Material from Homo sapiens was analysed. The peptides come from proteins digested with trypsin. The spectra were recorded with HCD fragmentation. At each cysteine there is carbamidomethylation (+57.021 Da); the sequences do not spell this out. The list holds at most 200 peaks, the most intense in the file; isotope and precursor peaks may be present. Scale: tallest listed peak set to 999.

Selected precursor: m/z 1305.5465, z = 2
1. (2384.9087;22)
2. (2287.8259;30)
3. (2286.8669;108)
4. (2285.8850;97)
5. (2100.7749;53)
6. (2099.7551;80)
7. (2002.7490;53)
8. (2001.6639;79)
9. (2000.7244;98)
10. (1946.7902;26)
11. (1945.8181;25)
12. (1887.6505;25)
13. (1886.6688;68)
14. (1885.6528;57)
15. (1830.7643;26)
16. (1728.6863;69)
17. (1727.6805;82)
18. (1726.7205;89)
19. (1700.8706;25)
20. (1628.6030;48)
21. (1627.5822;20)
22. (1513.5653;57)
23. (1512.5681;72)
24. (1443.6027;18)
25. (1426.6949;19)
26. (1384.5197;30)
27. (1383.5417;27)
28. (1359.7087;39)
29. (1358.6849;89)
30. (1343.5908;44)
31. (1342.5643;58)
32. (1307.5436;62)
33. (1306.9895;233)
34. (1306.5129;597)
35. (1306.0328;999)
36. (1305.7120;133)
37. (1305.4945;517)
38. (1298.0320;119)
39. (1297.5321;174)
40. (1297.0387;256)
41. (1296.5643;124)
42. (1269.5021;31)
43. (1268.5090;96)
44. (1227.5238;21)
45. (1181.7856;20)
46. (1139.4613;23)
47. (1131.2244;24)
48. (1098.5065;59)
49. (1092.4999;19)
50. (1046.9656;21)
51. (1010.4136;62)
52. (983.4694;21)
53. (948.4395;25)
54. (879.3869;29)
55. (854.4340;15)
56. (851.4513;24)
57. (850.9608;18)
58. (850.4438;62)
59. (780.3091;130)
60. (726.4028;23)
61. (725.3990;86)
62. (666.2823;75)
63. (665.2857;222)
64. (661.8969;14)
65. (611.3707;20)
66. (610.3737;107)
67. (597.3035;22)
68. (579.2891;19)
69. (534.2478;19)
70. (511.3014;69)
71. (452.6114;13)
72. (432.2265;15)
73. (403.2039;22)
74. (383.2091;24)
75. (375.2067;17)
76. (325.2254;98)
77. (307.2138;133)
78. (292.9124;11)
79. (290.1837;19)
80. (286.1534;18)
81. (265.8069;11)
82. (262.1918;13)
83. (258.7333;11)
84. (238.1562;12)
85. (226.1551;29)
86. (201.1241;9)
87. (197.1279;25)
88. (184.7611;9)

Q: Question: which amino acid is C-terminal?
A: Residue: arginine (R).

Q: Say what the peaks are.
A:
mz,ion
197.1279,internal PV
226.1551,b2
286.1534,internal VW
307.2138,b3-H2O
325.2254,b3
383.2091,internal PVW
403.2039,y3
511.3014,b4
534.2478,y4
597.3035,internal PVWVD
610.3737,b5
665.2857,y5
725.3990,b6
726.4028,b6 13C
780.3091,y6
854.4340,b7
879.3869,y7
983.4694,b8
1010.4136,y8
1098.5065,b9
1139.4613,y9
1268.5090,y10
1269.5021,y10 13C
1297.0387,prec-NH3++
1297.5321,prec-NH3++ 13C
1298.0320,prec-NH3++ 13C2
1342.5643,b11
1383.5417,y11
1512.5681,y12
1513.5653,y12 13C
1627.5822,y13
1830.7643,b15
1885.6528,y15
1886.6688,y15 13C
1945.8181,b16
2000.7244,y16
2099.7551,y17
2100.7749,y17 13C
2285.8850,y18
2384.9087,y19

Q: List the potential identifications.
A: KPVWVDEEDEDEEMVDMMNNR [very high, 99%]

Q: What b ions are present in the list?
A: b2, b3, b4, b5, b6, b7, b8, b9, b11, b15 and b16.

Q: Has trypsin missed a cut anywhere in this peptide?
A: Zero.

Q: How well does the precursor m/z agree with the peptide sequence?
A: The mass error is +2.5 ppm, as the calculated m/z is 1305.5433.

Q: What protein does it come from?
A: U3 small nucleolar RNA-associated protein 18 homolog (UTP18, Q9Y5J1), residues 139 to 159.